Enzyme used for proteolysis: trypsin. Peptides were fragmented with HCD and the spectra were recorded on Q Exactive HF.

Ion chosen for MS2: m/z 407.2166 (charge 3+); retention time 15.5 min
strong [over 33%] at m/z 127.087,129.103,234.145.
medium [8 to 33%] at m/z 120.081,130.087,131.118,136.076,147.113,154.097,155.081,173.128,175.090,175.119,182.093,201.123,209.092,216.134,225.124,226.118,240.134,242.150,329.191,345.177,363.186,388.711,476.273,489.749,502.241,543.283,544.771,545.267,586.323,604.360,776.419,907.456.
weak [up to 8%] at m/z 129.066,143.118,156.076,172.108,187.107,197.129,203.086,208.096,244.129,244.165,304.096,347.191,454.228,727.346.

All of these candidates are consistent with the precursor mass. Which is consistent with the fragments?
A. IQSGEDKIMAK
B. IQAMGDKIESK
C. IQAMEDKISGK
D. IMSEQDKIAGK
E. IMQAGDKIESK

B - IQAMGDKIESK. Count the b and y ions that match: 3 for A, 11 for B, 7 for C, 1 for D and 7 for E.

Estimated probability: 0.99
Identified fragments:
- y1-H2O, 129.103
- y1-NH3, 130.087
- y1, 147.113
- y2-H2O, 216.134
- b2-NH3, 225.124
- y2, 234.145
- b2, 242.150
- internal MGD, 304.096
- y3-H2O, 345.177
- y3, 363.186
- y7++, 388.711
- y8++, 454.228
- y4, 476.273
- y9++, 489.749
- y10-H2O++, 544.771
- y10-NH3++, 545.267
- y5, 604.360
- b7-NH3, 727.346
- y7, 776.419
- y8, 907.456